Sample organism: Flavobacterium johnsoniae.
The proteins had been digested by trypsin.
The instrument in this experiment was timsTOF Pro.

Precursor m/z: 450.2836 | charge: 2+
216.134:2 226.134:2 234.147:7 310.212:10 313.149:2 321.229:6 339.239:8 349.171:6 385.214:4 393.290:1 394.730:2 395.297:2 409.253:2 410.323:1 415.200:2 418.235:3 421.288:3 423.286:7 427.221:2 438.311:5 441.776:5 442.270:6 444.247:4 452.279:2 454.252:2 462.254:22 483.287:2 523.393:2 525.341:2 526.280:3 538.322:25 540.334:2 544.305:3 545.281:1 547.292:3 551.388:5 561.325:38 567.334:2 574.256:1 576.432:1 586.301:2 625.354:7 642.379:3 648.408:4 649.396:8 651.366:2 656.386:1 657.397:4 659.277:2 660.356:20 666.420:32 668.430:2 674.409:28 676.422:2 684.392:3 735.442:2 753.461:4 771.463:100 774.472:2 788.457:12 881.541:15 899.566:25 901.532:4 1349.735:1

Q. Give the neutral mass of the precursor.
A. First m/z − 1.00728, then × 2: 898.553 Da.

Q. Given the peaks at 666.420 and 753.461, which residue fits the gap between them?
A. It works out to 87.041, which fits serine (S) (residue mass 87.032).

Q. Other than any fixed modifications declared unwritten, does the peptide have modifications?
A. Nope.

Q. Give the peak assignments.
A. y2-H2O (216.134); y2 (234.147); internal PIV (310.212); b3-H2O (321.229); b3 (339.239); y3 (349.171); b4-NH3 (421.288); b4 (438.311); prec-NH3²⁺ (441.776); y4-H2O (444.247); y4 (462.254); internal PIVLD (538.322); y5-NH3 (544.305); b5 (551.388); y5 (561.325); internal PIVLDS (625.354); b6-H2O (648.408); b6-NH3 (649.396); y6-H2O (656.386); b6 (666.420); y6 (674.409); b7-H2O (735.442); b7 (753.461); y7 (771.463)

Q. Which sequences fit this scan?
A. KPIVLDSK, 0.99

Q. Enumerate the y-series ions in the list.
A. y2, y3, y4, y5, y6 and y7.

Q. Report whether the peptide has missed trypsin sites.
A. Missed cleavages: none.